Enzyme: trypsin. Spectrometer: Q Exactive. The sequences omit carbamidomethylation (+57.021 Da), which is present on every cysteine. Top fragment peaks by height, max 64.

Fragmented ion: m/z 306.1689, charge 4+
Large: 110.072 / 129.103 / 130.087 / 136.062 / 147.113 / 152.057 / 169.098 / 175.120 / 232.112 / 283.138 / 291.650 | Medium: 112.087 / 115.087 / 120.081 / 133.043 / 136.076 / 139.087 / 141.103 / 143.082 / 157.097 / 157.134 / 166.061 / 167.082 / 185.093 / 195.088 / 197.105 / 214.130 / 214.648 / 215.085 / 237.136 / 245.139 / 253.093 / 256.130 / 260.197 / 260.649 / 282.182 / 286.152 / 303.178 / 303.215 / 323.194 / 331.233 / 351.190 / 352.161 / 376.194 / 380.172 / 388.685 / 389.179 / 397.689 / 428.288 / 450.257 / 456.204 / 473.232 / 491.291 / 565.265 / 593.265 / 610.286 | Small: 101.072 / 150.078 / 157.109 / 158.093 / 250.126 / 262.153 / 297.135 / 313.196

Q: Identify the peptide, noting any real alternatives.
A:
  CVGRHPSPAIK [almost certain]

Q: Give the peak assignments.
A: 110.072 -> immonium H; 112.087 -> immonium R-NH3; 129.103 -> y1-H2O; 130.087 -> y1-NH3; 133.043 -> a1; 147.113 -> y1; 214.648 -> y4++; 232.112 -> a2; 256.130 -> internal SPA; 260.197 -> y2; 282.182 -> internal PAI; 297.135 -> b5-NH3++; 313.196 -> internal VGR; 331.233 -> y3; 351.190 -> internal GRH; 388.685 -> b7-H2O++; 389.179 -> b7-NH3++; 397.689 -> b7++; 428.288 -> y4; 450.257 -> internal VGRH; 456.204 -> b4-NH3; 473.232 -> b4; 593.265 -> b5-NH3; 610.286 -> b5

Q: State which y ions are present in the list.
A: y1, y2, y3 and y4.

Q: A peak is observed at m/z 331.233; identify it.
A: m/z 331.233 represents y3, namely the last 3 residues (AIK), charge 1+.

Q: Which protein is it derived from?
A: Nuclear polyadenylated RNA-binding protein Nab2 (NCU16397, V5IQ11), residues 391 to 401.